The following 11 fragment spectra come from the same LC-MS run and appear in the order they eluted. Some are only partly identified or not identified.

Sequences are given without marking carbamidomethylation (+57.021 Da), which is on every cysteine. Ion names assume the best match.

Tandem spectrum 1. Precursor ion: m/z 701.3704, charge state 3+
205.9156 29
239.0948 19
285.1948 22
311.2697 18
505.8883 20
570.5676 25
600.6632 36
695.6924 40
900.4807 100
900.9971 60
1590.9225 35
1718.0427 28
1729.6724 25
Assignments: 900.9971: y14++, 900.4807: b15++, 695.6924: p-NH3+++
Potential peptides: {"AETKPTEDLRSWEKKQR": "unlikely"}

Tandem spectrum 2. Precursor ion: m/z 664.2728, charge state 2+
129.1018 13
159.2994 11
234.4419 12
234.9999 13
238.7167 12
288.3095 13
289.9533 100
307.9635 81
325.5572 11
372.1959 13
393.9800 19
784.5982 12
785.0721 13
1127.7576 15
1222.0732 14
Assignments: 372.1959: b4
Potential peptides: {"RSGASILQAGCUG": "possible"}

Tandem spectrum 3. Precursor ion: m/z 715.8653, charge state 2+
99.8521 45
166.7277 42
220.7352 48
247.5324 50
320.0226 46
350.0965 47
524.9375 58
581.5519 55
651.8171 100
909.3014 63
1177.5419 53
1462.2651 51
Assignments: 1177.5419: y9
Potential peptides: {"RPHQDFFQDLK": "unlikely"}

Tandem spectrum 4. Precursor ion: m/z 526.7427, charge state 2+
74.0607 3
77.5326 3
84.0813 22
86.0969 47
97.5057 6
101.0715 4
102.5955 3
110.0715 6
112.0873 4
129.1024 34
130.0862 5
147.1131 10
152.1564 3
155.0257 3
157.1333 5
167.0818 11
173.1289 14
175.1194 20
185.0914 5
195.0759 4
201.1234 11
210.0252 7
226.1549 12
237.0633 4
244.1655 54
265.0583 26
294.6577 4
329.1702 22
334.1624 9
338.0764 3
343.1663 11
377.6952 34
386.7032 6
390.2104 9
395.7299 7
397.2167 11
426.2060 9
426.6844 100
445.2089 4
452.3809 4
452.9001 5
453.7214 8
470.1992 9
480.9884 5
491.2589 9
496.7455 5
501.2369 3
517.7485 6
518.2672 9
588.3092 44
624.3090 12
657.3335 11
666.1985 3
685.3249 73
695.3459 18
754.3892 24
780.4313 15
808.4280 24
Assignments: no ion series assigned
Potential peptides: none found

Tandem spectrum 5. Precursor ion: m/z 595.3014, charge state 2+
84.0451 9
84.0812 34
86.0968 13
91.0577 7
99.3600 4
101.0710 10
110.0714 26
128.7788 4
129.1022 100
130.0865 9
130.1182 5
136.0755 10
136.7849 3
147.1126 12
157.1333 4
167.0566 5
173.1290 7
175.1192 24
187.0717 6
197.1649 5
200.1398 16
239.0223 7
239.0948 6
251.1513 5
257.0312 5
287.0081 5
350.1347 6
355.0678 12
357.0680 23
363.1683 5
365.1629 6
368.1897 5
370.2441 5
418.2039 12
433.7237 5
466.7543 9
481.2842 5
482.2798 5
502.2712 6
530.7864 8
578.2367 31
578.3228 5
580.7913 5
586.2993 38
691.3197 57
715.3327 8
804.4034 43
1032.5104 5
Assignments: 175.1192: y1, 418.2039: y4, 578.2367: y5, 691.3197: y6, 804.4034: y7, 466.7543: y8++, 502.2712: y9++, 530.7864: y10++, 187.0717: b2, 368.1897: b4-H2O, 586.2993: p-H2O++, 370.2441: int. GAKL, 84.0451: Imm-E-H2O, 84.0812: Imm-K-NH3, 86.0968: Imm-L/I
Potential peptides: {"EGAKLLCGGER": "confident"}
Modifications: only the fixed ones
Chemical formula: C48H84N16O17S
Precursor error: -3.2 ppm
Order not fixed by the main ion series: G8-E10

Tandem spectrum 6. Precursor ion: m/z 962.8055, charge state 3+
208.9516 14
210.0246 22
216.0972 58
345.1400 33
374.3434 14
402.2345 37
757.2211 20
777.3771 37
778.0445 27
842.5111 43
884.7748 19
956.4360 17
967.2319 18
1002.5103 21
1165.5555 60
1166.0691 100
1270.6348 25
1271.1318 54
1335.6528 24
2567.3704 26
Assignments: no ion series assigned
Potential peptides: not identified

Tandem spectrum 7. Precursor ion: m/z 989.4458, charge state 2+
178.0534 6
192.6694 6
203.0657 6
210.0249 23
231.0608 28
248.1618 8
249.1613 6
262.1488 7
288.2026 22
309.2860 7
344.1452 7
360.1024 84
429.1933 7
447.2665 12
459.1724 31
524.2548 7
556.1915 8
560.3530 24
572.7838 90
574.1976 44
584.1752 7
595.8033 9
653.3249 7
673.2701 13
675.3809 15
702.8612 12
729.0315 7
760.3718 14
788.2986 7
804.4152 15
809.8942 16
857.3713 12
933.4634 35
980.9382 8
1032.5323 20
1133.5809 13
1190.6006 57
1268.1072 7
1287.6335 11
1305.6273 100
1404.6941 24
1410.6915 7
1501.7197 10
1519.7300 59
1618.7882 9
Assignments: no ion series assigned
Potential peptides: unassigned

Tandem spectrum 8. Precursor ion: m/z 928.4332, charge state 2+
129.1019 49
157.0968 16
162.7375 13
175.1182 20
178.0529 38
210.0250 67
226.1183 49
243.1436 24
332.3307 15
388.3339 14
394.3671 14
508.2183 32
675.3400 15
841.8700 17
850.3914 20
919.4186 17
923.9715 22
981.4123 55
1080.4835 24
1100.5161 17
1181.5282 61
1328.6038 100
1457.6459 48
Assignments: no ion series assigned
Potential peptides: not identified

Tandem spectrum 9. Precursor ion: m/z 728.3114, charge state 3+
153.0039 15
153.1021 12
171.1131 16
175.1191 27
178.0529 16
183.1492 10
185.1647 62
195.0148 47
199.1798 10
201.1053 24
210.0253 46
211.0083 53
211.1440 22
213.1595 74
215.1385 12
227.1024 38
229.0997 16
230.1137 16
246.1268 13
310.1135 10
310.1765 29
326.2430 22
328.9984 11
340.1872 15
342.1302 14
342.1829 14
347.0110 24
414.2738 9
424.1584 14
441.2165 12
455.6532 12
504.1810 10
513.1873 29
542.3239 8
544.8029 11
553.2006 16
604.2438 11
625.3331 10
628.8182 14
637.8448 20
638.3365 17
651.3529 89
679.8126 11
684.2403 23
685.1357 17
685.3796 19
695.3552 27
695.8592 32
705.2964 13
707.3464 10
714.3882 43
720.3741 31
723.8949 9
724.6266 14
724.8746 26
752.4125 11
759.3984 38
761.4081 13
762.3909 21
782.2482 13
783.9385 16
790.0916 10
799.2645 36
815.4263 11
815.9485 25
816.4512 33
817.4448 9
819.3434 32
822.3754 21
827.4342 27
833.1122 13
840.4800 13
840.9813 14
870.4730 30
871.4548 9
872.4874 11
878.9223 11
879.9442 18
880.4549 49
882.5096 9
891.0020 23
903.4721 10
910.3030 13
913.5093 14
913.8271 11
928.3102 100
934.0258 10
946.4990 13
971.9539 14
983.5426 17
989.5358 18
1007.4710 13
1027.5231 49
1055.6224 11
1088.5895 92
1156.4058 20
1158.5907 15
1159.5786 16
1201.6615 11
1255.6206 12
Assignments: no ion series assigned
Potential peptides: no peptide assigned

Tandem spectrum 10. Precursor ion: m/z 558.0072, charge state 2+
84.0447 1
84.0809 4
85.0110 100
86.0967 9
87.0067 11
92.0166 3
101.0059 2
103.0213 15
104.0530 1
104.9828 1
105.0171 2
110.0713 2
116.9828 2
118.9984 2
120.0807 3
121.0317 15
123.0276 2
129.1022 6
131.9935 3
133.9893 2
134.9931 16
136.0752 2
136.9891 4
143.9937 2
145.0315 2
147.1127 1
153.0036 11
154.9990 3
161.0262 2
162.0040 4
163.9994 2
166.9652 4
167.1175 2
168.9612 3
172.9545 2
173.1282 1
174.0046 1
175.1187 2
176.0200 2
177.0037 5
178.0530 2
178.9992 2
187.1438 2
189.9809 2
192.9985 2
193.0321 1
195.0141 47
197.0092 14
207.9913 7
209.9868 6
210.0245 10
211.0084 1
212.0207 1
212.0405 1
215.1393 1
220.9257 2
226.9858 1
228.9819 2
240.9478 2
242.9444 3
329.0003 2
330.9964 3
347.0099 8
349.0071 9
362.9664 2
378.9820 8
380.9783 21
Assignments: no ion series assigned
Potential peptides: no confident match

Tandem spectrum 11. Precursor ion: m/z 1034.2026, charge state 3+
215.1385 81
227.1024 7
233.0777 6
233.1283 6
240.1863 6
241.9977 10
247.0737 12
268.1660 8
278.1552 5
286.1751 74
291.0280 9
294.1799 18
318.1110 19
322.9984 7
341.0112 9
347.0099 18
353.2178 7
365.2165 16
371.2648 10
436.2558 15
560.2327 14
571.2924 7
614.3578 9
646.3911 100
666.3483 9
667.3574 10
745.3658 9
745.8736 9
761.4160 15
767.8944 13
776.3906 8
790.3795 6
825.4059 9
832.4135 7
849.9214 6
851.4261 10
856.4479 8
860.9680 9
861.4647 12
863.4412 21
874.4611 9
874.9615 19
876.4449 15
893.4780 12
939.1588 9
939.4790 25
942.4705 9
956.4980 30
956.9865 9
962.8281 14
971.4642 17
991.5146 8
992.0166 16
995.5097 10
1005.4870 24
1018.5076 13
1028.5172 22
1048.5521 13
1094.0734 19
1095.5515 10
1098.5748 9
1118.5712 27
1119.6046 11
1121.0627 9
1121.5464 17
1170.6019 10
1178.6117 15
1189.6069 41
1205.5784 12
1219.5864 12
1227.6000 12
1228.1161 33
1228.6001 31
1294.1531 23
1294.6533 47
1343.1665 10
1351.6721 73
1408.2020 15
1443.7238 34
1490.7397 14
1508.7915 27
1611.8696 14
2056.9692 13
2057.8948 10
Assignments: no ion series assigned
Potential peptides: no reliable match

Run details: Species listed for the study: Homo sapiens and Mus musculus. Enzymatic digestion was performed using trypsin. Data were collected on Q Exactive.